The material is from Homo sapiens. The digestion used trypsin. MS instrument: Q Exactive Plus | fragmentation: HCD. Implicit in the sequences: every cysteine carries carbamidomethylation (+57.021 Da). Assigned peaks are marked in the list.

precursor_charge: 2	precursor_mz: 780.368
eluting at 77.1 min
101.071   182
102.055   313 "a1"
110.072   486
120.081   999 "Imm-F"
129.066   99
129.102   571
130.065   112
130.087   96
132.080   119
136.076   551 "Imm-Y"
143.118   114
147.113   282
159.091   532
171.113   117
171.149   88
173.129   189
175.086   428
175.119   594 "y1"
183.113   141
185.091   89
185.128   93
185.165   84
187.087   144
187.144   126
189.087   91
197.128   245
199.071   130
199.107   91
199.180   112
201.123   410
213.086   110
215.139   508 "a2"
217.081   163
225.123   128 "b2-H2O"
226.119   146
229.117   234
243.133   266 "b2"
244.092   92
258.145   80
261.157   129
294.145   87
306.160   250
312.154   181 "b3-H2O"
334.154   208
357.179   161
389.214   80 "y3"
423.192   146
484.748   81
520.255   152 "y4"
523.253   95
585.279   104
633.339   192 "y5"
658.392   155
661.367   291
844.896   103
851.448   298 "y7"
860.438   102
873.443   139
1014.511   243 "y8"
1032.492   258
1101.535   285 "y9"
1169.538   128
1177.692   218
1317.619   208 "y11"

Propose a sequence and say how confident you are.
ELSESYAFLMVDR - fairly confident, 90%

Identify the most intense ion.
That peak, m/z 120.081, is Imm-F: the immonium ion of phenylalanine.

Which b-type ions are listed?
b2.

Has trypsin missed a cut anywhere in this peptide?
None.